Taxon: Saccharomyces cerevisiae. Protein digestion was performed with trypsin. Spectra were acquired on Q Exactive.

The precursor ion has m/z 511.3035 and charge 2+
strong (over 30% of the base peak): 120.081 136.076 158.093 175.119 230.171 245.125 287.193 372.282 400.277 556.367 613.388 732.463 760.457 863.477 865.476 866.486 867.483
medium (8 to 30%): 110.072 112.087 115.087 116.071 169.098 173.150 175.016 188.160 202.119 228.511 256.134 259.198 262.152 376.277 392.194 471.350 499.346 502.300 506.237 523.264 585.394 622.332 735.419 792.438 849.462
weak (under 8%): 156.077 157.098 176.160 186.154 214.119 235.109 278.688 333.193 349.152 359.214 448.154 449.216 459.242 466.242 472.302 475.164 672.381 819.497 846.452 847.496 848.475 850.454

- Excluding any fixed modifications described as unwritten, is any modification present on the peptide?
  Affirmative: a TMT 6/10/11-plex tag on the N-terminus.

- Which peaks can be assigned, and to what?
  120.081 -> immonium F | 613.388 -> b5 | 175.119 -> y1 | 230.171 -> tag ion | 400.277 -> b2 | 732.463 -> a6 | 158.093 -> y1-NH3 | 245.125 -> y2-NH3 | 287.193 -> b1 | 556.367 -> b4 | 760.457 -> b6 | 372.282 -> a2 | 499.346 -> b3 | 112.087 -> immonium R-NH3 | 622.332 -> y6 | 523.264 -> y5 | 502.300 -> precursor-H2O 2+ | 506.237 -> y5-NH3 | 585.394 -> a5 | 471.350 -> a3 | 735.419 -> y7 | 262.152 -> y2 | 392.194 -> y3-NH3 | 259.198 -> a1 | 819.497 -> a7 | 235.109 -> FS internal | 214.119 -> VGG internal | 349.152 -> GGFS internal | 466.242 -> y4 | 847.496 -> b7 | 157.098 -> VG internal | 449.216 -> y4-NH3

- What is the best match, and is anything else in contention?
  (tmt)-GLVGGFSR
Probability: 99%